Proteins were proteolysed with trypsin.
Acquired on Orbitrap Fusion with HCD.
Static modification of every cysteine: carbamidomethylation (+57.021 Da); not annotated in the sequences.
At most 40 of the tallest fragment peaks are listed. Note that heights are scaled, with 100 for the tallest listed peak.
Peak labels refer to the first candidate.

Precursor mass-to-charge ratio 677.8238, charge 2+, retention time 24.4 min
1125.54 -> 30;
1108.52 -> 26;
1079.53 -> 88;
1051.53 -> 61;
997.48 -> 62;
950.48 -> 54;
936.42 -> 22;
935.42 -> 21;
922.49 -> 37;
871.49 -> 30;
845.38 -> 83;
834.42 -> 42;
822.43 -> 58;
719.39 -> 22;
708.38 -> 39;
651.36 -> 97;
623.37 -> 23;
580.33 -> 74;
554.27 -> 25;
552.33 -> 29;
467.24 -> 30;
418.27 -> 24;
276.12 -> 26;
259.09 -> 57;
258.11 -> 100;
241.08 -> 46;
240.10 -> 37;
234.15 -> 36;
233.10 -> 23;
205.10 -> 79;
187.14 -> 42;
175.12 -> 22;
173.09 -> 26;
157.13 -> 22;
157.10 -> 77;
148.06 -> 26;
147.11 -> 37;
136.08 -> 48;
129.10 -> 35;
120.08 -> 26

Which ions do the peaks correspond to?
{"immonium F": 120.08, "immonium Y": 136.08, "y1": 148.06, "y2-18": 258.11, "y2-17": 259.09, "y2": 276.12, "b3": 467.24, "a4": 552.33, "b4": 580.33, "a5": 623.37, "b5": 651.36, "b6": 708.38, "b7": 822.43, "a8": 922.49, "b8": 950.48, "a9": 1051.53, "b9": 1079.53}

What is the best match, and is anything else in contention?
#1 RFYLAGNQEQE	0.99